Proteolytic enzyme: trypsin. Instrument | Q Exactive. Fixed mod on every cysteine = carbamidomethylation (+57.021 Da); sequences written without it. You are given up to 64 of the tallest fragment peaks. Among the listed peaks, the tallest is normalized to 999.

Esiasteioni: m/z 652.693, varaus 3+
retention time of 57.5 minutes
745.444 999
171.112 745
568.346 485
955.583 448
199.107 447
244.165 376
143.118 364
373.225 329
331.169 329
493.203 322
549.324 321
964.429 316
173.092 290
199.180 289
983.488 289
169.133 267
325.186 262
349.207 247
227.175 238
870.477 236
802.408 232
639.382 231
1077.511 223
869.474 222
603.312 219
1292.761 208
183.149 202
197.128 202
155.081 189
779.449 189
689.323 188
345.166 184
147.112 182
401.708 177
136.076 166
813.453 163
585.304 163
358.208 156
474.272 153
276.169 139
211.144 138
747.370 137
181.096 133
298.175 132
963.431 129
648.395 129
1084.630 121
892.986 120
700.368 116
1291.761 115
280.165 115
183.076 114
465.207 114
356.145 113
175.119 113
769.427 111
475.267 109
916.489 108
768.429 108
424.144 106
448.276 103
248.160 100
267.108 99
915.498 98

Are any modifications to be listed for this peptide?
No modifications to list.

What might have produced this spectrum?
  EAPTPTFKEPLPVTVTTK, probability 99%

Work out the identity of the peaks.
147.112: y1, 248.160: y2, 349.207: y3, 448.276: y4, 549.324: y5, 648.395: y6, 745.444: y7, 373.225: y7^2+, 955.583: y9, 1084.630: y10, 779.449: y14^2+, 183.076: b2-H2O, 983.488: b9-H2O, 173.092: a2, 280.165: int. PVT-H2O, 298.175: int. PVT, 474.272: int. PTFK, 603.312: int. PTFKE, 700.368: int. PTFKEP
Probably co-isolated: VAPEEHPVLLTEAPLNPK, charge 3, m/z 652.03; its peaks: 171.112: b2, 244.165: y2, 358.208: y3, 568.346: y5, 639.382: y6, 768.429: y7, 869.474: y8, 1291.761: y12